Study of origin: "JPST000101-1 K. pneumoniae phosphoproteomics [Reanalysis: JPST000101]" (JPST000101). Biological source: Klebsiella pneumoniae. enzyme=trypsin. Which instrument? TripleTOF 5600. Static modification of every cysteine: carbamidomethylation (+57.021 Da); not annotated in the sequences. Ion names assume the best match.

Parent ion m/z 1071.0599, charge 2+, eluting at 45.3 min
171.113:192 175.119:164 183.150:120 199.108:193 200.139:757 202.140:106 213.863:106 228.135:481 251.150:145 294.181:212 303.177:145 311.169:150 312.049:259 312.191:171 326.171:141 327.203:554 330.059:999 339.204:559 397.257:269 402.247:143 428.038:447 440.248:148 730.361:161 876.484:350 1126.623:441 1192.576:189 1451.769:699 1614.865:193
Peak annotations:
| m/z | ion |
|---|---|
| 397.257 | y3 +HLK |
| 876.484 | y7 |
| 1126.623 | y9 +IH |
| 1451.769 | y12 +PLD |
| 1614.865 | y13 +Y |
| 199.108 | b2 +TP |
| 312.191 | b3 +L |
| 440.248 | b4 +Q |
| 294.181 | b3-18 |
| 171.113 | a2 |
| 326.171 | internal PLD |
| 339.204 | internal PLQ |
Proposed sequence: TPLQSYPLDIHHVQDHLK (very likely)
Modifications: none
Chemical formula: C97H149N27O28
Calculated monoisotopic mass: 2140.1065 Da
Precursor error: -0.6 ppm
Matched intensity: 42%
Bond coverage: 8 of 17
Measured neutral mass: 2140.105 Da